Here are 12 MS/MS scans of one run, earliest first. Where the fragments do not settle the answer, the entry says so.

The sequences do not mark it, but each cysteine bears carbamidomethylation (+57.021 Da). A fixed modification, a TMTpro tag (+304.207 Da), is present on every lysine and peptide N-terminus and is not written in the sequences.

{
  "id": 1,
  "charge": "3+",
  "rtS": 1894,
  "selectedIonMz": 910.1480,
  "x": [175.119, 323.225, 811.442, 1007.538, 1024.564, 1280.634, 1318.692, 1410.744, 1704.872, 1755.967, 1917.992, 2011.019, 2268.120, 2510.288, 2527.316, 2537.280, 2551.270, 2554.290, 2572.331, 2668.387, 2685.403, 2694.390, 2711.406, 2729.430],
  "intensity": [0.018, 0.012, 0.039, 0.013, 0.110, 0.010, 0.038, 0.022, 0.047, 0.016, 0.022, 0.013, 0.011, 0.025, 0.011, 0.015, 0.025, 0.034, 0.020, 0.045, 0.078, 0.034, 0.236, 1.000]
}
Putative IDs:
1. RQEGAETLELSADGRPVTTHTR [90%]
Monoisotopic mass: 2727.4225 Da
From protein: Vesicular glutamate transporter 1 (Slc17a7, Q62634)
Position in protein: 26-47
Species: Rattus norvegicus
Peak labels: y1 (175.119), y7 (811.442), y9-NH3 (1007.538), y9 (1024.564), y12-NH3 (1280.634), b9 (1318.692), y13 (1410.744), b13 (1704.872), b15 (1917.992), y19 (2011.019), y21 (2268.120), b21-NH3 (2537.280)

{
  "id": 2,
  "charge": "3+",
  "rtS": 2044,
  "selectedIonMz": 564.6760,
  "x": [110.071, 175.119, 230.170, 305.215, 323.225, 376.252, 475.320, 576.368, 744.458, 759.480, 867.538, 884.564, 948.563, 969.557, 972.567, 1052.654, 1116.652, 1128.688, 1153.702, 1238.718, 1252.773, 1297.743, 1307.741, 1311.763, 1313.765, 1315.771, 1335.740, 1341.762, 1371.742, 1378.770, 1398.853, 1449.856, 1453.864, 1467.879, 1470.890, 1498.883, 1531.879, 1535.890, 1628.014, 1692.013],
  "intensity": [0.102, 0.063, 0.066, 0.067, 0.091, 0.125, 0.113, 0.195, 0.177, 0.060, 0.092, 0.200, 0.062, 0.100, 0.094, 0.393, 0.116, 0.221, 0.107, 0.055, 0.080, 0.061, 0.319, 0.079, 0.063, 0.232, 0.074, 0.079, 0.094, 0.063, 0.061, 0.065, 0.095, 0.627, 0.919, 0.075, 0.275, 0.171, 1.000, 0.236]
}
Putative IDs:
1. AVTPAPPM(+15.99)KR [90%]
Monoisotopic mass: 1691.0049 Da
Peak labels: y1 (175.119), intact tag (305.215), b1 (376.252), b2 (475.320), b3 (576.368), b5 (744.458), y5-CH4SO (884.564), y5 (948.563), y7-CH4SO (1052.654), y7 (1116.652), y8-CH4SO (1153.702), y9-CH4SO (1252.773), prec (1692.013)

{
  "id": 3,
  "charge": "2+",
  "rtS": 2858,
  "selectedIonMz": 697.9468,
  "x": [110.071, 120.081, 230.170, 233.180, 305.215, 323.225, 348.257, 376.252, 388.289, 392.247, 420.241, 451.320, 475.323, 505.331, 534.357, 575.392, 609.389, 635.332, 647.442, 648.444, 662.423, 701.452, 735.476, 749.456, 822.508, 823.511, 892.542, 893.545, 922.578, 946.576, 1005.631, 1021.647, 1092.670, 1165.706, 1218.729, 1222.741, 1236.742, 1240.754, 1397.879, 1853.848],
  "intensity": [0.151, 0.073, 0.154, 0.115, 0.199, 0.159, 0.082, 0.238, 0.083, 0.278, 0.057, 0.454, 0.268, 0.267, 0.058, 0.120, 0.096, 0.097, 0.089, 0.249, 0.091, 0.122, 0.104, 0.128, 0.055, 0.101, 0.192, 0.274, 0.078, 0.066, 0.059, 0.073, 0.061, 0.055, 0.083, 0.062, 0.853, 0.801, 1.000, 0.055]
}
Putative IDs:
1. AVVSSPVK [90%]
Monoisotopic mass: 1393.8790 Da
From protein: SEC24 homolog C, COPII coat complex component (Sec24c, A0A0G2K626)
Position in protein: 882-889
Species: Rattus norvegicus
Peak labels: intact tag (305.215), a1 (348.257), b1 (376.252), y1 (451.320), b2 (475.323), y3 (647.442)

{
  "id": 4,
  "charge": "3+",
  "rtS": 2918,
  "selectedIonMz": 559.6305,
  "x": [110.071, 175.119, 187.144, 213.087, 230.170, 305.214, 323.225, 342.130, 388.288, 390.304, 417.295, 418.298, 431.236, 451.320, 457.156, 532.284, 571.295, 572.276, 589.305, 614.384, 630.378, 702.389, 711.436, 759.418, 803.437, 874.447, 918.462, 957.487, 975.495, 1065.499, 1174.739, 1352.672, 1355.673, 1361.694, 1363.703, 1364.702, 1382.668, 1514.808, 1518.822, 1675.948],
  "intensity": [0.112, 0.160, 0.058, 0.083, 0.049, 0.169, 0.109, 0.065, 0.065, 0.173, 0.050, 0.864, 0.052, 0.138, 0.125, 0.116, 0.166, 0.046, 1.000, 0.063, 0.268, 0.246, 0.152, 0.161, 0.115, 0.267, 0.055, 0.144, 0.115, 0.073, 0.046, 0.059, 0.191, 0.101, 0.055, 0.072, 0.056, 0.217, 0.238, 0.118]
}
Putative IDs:
1. IPDEDTIGTQQR [99%]
Monoisotopic mass: 1675.8702 Da
From protein: R3H domain containing 1 (R3hdm1, F1LNT3)
Position in protein: 315-326
Species: Rattus norvegicus
Peak labels: y1 (175.119), internal-PD (213.087), intact tag (305.214), internal-PDE (342.130), a1 (390.304), b1 (418.298), y3 (431.236), internal-PDED (457.156), y4 (532.284), y5-H2O (571.295), y5-NH3 (572.276), y5 (589.305), b3 (630.378), y6 (702.389), b4 (759.418), y7 (803.437), b5 (874.447), y8 (918.462), b6-H2O (957.487), b6 (975.495)

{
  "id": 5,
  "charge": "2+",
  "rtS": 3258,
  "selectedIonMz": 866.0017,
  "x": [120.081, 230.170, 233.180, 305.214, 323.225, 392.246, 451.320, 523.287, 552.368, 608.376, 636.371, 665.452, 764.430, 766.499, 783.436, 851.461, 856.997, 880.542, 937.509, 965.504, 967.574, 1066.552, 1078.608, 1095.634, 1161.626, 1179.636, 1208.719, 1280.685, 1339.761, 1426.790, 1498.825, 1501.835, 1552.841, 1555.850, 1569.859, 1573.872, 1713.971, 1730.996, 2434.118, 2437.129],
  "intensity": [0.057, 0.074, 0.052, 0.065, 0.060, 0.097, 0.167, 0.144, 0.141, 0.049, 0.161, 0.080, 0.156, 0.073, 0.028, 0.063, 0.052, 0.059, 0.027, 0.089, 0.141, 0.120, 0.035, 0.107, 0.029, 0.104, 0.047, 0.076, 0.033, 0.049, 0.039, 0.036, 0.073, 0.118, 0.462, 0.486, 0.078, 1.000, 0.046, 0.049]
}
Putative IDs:
1. SMIQSNTLTK [99%]
Monoisotopic mass: 1729.9894 Da
From protein: Serine/threonine-protein kinase MRCK beta (Cdc42bpb, Q7TT49)
Position in protein: 417-426
Species: Rattus norvegicus
Peak labels: intact tag (305.214), b1 (392.246), y1 (451.320), b2 (523.287), y2 (552.368), a3 (608.376), b3 (636.371), y3 (665.452), b4 (764.430), y4 (766.499), b5 (851.461), prec-H2O++ (856.997), y5 (880.542), a6 (937.509), b6 (965.504), y6 (967.574), b7 (1066.552), y7-NH3 (1078.608), y7 (1095.634), b8-H2O (1161.626), b8 (1179.636), y8 (1208.719), b9 (1280.685), y9 (1339.761), prec (1730.996)

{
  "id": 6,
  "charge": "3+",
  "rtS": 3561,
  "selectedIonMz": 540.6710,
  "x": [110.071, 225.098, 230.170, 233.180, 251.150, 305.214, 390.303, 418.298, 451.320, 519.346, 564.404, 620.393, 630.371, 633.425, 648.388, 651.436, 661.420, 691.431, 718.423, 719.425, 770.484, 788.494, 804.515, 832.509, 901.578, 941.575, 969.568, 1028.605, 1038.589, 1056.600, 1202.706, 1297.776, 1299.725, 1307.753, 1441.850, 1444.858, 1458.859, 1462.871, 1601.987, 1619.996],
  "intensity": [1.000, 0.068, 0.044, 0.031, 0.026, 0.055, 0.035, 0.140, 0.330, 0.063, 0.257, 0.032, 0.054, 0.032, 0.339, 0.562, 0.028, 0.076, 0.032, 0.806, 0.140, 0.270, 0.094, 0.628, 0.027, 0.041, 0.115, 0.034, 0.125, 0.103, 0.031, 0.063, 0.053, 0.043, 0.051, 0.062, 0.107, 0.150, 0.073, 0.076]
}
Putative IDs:
1. ITEALHSIK [99%]
Monoisotopic mass: 1618.9903 Da
From protein: Carbonic anhydrase 2 (Ca2, P27139)
Position in protein: 159-167
Species: Rattus norvegicus
Peak labels: imm(H) (110.071), internal-HS (225.098), internal-LH (251.150), intact tag (305.214), a1 (390.303), b1 (418.298), y1 (451.320), b2 (519.346), y2 (564.404), a3 (620.393), y3-H2O (633.425), b3 (648.388), y3 (651.436), a4 (691.431), b4 (719.425), y4-H2O (770.484), y4 (788.494), a5 (804.515), b5 (832.509), y5 (901.578), a6 (941.575), b6 (969.568), a7 (1028.605), b7-H2O (1038.589), b7 (1056.600), y8 (1202.706), prec (1619.996)

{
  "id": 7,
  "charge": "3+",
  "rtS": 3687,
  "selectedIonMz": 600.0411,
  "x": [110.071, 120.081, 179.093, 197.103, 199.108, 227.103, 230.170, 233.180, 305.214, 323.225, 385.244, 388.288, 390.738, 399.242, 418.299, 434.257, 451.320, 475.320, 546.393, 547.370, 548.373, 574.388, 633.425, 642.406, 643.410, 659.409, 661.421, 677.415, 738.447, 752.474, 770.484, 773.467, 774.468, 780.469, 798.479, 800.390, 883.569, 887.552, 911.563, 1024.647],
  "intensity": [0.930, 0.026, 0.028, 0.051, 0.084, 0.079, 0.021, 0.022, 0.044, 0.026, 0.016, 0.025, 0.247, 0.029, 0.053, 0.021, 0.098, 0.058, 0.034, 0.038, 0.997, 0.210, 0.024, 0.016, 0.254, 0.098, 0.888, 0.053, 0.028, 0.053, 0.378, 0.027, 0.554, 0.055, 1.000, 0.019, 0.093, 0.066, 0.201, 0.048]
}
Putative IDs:
1. LGVSHIIPEPK [99%]
Monoisotopic mass: 1797.1010 Da
Peak labels: imm(H) (110.071), internal-PE-CO (199.108), internal-PE (227.103), intact tag (305.214), b5-H2O++ (390.738), b1 (418.299), y1 (451.320), b2 (475.320), a3 (546.393), y2 (548.373), b3 (574.388), a4 (633.425), b4-H2O (643.410), y3-H2O (659.409), b4 (661.421), y3 (677.415), a5 (770.484), y4 (774.468), b5-H2O (780.469), b5 (798.479), a6 (883.569), y5 (887.552), b6 (911.563), b7 (1024.647)

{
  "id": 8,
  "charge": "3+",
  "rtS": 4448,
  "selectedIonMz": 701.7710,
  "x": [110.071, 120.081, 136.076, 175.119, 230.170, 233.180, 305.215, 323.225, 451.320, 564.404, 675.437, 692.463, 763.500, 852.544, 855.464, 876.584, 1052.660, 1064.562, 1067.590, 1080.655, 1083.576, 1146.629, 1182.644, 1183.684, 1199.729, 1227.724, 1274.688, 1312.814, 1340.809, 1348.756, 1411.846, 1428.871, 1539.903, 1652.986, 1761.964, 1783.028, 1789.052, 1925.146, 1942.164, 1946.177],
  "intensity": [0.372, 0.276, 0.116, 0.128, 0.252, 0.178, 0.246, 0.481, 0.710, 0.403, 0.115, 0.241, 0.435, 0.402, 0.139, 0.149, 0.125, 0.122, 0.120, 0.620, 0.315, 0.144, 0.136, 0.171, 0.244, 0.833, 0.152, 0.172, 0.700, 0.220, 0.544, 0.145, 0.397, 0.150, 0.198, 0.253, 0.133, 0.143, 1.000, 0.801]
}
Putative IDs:
1. KDVEFLAQLK [99%]
Monoisotopic mass: 2102.2921 Da
Peak labels: imm(F) (120.081), intact tag (305.215), y1 (451.320), y2 (564.404), y3-NH3 (675.437), y3 (692.463), y4 (763.500), b2 (852.544), y5 (876.584), a4 (1052.660), b4 (1080.655), a5 (1199.729), b5 (1227.724), a6 (1312.814), b6 (1340.809), b7 (1411.846), b8 (1539.903), b9 (1652.986)

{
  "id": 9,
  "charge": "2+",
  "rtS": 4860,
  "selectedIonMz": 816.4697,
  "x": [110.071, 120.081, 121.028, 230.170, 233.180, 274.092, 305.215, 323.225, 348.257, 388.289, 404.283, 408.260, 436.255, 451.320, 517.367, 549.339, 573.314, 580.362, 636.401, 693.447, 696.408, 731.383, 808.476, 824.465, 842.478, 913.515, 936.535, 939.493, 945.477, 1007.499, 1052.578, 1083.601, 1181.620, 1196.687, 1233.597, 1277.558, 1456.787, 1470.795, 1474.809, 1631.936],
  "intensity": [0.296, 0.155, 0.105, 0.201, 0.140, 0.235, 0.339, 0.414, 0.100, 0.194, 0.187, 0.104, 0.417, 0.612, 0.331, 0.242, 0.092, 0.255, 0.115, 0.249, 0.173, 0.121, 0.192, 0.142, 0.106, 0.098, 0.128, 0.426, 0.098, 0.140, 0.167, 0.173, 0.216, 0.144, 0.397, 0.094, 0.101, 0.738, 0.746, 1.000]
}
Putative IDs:
1. MLFQDLEK [99%]
Monoisotopic mass: 1630.9250 Da
From protein: Glutamate receptor 1 (Gria1, P19490)
Position in protein: 187-194
Species: Rattus norvegicus
Peak labels: imm(F) (120.081), intact tag (305.215), a1 (408.260), b1 (436.255), y1 (451.320), b2 (549.339), y2 (580.362), y3 (693.447), b3 (696.408), y4 (808.476), b4 (824.465), y5 (936.535), b5 (939.493), b6 (1052.578), y6 (1083.601), b7 (1181.620), y7 (1196.687), prec (1631.936)

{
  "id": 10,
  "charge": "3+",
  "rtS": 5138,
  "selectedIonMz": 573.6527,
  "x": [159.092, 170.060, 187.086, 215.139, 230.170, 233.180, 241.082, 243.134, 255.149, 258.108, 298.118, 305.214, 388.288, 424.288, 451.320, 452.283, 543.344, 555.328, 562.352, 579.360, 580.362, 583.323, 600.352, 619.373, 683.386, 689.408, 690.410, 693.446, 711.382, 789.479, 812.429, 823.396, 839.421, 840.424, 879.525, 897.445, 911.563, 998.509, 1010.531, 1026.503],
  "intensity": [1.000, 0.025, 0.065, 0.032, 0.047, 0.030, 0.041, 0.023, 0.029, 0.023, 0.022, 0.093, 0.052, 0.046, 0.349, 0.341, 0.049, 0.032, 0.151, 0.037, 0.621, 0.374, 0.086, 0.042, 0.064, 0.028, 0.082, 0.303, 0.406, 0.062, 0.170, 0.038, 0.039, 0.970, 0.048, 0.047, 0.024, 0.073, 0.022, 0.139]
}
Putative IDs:
1. FMQEWLEK [99%]
Monoisotopic mass: 1717.9359 Da
From protein: acylphosphatase (Acyp1, A0A0G2K899)
Position in protein: 176-183
Species: Rattus norvegicus
Peak labels: imm(W) (159.092), internal-LE-CO (215.139), internal-LE (243.134), internal-QE (258.108), intact tag (305.214), a1 (424.288), y1 (451.320), b1 (452.283), a2 (555.328), y2-H2O (562.352), y2 (580.362), b2 (583.323), a3 (683.386), y3 (693.446), b3 (711.382), a4 (812.429), b4-NH3 (823.396), b4 (840.424), y4 (879.525), a5 (998.509), b5 (1026.503)

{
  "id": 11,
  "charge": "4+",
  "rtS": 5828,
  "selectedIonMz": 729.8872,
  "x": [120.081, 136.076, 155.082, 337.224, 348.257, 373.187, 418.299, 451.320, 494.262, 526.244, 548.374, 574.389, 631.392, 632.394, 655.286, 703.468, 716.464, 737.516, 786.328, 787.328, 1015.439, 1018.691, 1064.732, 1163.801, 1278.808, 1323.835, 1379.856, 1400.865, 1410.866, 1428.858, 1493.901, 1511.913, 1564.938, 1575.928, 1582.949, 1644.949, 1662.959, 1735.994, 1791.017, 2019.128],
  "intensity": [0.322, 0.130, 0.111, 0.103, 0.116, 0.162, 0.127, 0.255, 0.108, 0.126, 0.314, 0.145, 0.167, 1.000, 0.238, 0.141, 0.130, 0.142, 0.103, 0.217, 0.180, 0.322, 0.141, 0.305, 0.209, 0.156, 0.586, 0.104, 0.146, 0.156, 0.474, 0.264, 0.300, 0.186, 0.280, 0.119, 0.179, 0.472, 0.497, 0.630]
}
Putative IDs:
1. GVILTSERPGIFSAGLDLMEMYGR [60%]
Peak labels: imm(F) (120.081), imm(Y) (136.076), y4 (526.244), b3 (574.389), y5 (655.286), y6 (786.328), b13-NH3 (1644.949)

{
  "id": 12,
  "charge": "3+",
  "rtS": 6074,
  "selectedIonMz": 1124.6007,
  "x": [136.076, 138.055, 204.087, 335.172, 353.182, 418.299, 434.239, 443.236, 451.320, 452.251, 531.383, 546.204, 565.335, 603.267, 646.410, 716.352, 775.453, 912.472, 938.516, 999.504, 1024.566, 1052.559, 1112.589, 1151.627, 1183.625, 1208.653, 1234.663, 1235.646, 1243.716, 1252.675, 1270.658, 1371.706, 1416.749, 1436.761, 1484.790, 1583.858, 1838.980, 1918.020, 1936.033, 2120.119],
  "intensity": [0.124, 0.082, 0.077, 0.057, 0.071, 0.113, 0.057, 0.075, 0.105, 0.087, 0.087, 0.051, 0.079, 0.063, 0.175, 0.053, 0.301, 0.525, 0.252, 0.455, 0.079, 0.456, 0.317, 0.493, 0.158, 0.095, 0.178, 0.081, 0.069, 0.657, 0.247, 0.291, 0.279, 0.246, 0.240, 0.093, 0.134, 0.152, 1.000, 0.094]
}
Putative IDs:
1. LLDEYNVTPSPPGTVLTSALSPVLCGPNR [99%]
Monoisotopic mass: 3370.7767 Da
From protein: Neurogenic locus notch homolog protein 2 (Notch2, Q9QW30)
Position in protein: 2061-2089
Species: Rattus norvegicus
Peak labels: imm(Y) (136.076), internal-PPGT (353.182), b1 (418.299), y4 (443.236), internal-PPGTV (452.251), b2 (531.383), internal-PPGTVL (565.335), y5 (603.267), b3 (646.410), y6 (716.352), b4 (775.453), y8 (912.472), b5 (938.516), y9 (999.504), a6 (1024.566), b6 (1052.559), y10 (1112.589), b7 (1151.627), y11 (1183.625), b8-H2O (1234.663), b8-NH3 (1235.646), b8 (1252.675), y12 (1270.658), y13 (1371.706), b10 (1436.761), y14 (1484.790), y15 (1583.858), y18 (1838.980), y19-H2O (1918.020), y19 (1936.033), y21 (2120.119)

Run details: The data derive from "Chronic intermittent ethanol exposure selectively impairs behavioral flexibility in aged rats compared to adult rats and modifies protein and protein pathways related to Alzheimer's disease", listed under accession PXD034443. Derived from Rattus norvegicus. Experimental condition: material: hippocampus; time: aged (70 weeks old at start); tmt mix: ethanol gavage and water gavage rats; fraction: 12. Digestion enzyme: trypsin. The instrument was Q Exactive HF.